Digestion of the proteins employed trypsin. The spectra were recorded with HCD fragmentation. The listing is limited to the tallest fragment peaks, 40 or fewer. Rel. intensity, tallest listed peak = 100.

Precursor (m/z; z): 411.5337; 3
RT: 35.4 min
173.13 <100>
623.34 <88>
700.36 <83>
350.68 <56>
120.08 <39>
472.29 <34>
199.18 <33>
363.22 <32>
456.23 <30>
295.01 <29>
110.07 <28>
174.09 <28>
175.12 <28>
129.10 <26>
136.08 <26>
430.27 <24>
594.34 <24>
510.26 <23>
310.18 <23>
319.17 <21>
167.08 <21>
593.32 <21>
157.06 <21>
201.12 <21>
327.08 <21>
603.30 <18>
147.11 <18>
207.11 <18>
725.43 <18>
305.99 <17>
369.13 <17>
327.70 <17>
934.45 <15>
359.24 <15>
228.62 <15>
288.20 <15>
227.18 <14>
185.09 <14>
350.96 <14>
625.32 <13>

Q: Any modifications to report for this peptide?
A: No modification to report.

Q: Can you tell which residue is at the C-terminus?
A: R, arginine.

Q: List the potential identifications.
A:
  NSPSFPFHGSR, 99%

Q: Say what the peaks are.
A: y1 175.12; y3 319.17; y4 456.23; y4 2+ 228.62; y5 603.30; y6 700.36; y6 2+ 350.68; y8 934.45; a2 174.09; Imm-H 110.07; Imm-F 120.08